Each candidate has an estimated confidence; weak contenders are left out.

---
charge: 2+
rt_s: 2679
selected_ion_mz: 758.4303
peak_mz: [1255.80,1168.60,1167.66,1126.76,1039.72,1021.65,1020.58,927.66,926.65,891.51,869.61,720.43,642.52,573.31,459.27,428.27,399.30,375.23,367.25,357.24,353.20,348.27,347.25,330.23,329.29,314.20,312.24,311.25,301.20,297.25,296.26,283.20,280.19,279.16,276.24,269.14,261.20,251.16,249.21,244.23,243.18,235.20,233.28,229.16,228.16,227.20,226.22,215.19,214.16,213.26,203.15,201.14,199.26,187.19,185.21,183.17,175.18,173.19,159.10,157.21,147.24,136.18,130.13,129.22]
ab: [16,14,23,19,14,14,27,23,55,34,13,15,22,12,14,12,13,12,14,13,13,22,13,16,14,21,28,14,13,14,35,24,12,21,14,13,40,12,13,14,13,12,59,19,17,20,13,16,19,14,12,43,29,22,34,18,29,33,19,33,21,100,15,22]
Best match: FLESLGINGPLVTR [confident]
Chemical formula: C69H114N18O20; Theoretical neutral mass: 1514.8457 Da; Precursor mass error: +0.2 ppm; Matched intensity: 28%; Bonds covered: 9 of 13; Source protein: Heterogeneous nuclear ribonucleoprotein M isoform X1 (LOC411969, A0A7M7GYP7); Protein's organism: Apis mellifera; Order taken from the database: F1-L2, I7-N8, G9-L11
Fragment ions:
mz,ion
175.18,y1 +R
276.24,y2 +T
375.23,y3 +V
642.52,y6 +GPL
869.61,y8 +IN
926.65,y9 +G
1039.72,y10 +L
1126.76,y11 +S
1255.80,y12 +E
261.20,b2 +FL
157.21,y1-18
357.24,y3-18
243.18,b2-18
459.27,b4-18
233.28,a2
927.66,y9 iso1

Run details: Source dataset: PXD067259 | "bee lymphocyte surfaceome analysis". The origin of the sample is Apis mellifera. Sample details: material: hemocytes; extract: cell-surface tryptic shaving peptides. Proteins were subjected to digestion with trypsin. How were the spectra acquired? On Orbitrap Exploris 240, using HCD. Expect fragment mass errors of up to 0.5 m/z.